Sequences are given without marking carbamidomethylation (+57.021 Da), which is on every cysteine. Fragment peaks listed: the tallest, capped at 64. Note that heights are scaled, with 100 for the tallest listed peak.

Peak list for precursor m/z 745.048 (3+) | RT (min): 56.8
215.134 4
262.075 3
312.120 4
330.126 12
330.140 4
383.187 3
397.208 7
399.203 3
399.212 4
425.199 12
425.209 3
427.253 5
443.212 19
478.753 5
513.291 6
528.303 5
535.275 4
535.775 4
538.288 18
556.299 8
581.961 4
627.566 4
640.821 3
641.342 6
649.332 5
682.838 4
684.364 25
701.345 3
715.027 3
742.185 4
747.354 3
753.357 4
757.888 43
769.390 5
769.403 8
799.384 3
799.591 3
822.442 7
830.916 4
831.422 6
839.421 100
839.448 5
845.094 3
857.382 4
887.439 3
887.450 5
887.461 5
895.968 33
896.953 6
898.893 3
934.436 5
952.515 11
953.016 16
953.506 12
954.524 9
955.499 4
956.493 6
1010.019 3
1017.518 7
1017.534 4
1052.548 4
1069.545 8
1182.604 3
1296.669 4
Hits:
- EAELLYFANINSVQELSHR	secure
Modified residues: none
Molecular formula: C99H153N27O32
Monoisotopic mass: 2232.1175 Da
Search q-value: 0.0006
Source protein: DUF4332 domain-containing protein (NEF87_002450, A0ABY6HRN1)
Protein positions: 69-87
Species: Candidatus Lokiarchaeum
Observed mass: 2232.122 Da
Order taken from the database: A2-E3, S12-V13, E15-L16, S17-R19
Annotation: 312.120 b3-H2O, 330.126 b3, 399.212 y3, 425.199 b4-H2O, 427.253 int(AELL), 443.212 b4, 528.303 a5, 535.275 y9²⁺, 535.775 y9²⁺ 13C, 538.288 b5-H2O, 556.299 b5, 641.342 y5, 684.364 y12²⁺, 701.345 b6-H2O, 757.888 y13²⁺, 769.390 y6, 830.916 y14-NH3²⁺, 831.422 y14-NH3²⁺ 13C, 839.421 y14²⁺, 887.450 y15-NH3²⁺, 895.968 y15²⁺, 952.515 y16²⁺, 953.016 y16²⁺ 13C, 955.499 y8, 1052.548 y18²⁺, 1069.545 y9, 1182.604 y10, 1296.669 y11

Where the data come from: The sample was taken from Candidatus Lokiarchaeum ossiferum. Digestion: trypsin. The experiment used timsTOF HT as its mass spectrometer.